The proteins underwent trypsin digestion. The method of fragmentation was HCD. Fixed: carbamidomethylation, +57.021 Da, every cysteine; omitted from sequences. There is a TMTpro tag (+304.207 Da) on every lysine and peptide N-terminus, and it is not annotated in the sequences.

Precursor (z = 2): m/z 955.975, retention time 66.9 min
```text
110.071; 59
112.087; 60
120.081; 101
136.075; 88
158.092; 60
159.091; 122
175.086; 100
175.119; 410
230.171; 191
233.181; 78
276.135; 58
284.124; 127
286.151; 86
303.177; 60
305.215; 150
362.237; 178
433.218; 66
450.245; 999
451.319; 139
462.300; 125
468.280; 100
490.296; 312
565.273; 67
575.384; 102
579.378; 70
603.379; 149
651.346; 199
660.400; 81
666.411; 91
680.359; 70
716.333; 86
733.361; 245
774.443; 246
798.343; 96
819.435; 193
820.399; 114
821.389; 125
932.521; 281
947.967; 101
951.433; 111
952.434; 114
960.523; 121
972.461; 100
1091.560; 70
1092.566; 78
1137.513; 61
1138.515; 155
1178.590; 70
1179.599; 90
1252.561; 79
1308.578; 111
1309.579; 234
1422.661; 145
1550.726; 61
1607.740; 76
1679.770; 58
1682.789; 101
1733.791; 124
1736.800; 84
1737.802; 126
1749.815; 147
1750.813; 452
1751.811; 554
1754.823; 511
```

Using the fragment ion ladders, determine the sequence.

A precursor at m/z 955.975 with charge 2+ means a neutral mass of 1909.935 Da.

With water plus a proton (19.018) as the starting point, the y ladder from the C-terminus reads:
y1 175.119: +156.101 = R
y2 303.177: +128.058 = Q
y3 450.245: +147.068 = F
y4 565.273: +115.028 = D
y6 733.361: +168.088 = a gap that could be A + P
y7 820.399: +87.038 = S
y8 951.433: +131.034 = M
y9 1137.513: +186.080 = W
y11 1308.578: +171.065 = a gap that could be G + N
The whole peptide (MH+) lies 602.36 above the last y ion, matching a gap, not read here

b ladder from the N-terminus, baseline proton = 1.007:
b1 362.237: +361.230 = G with the terminal +304.21
b2 490.296: +128.059 = Q
b3 603.379: +113.083 = L/I
b4 660.400: +57.021 = G
b5 774.443: +114.043 = N
b6 960.523: +186.080 = W
b7 1091.560: +131.037 = M
b8 1178.590: +87.030 = S

Combined: GQLGNWMS[168.088 Da]DFQR. These steps give only the mass of each gap. I and L are not distinguished.

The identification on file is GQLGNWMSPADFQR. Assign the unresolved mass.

PA weighs 168.090, for the gap of 168.088.
Peptide mass: 1909.943 Da (calculated).

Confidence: very high, 99%
Peak identities: 450.245 -> y3+ | 175.119 -> y1+ | 490.296 -> b2+ | 932.521 -> a6+ | 774.443 -> b5+ | 733.361 -> y6+ | 362.237 -> b1+ | 305.215 -> tag ion | 603.379 -> b3+ | 284.124 -> internal PAD | 462.300 -> a2+ | 159.091 -> immonium W | 960.523 -> b6+ | 820.399 -> y7+ | 952.434 -> y8+ iso1 | 1308.578 -> y11+ | 951.433 -> y8+ | 575.384 -> a3+ | 120.081 -> immonium F | 1179.599 -> b8+ iso1 | 716.333 -> y6-NH3+ | 286.151 -> y2-NH3+ | 660.400 -> b4+ | 1092.566 -> b7+ iso1 | 1178.590 -> b8+ | 1091.560 -> b7+ | 565.273 -> y4+ | 433.218 -> y3-NH3+ | 1137.513 -> y9+ | 158.092 -> y1-NH3+ | 303.177 -> y2+ | 112.087 -> immonium R-NH3 | 276.135 -> internal FQ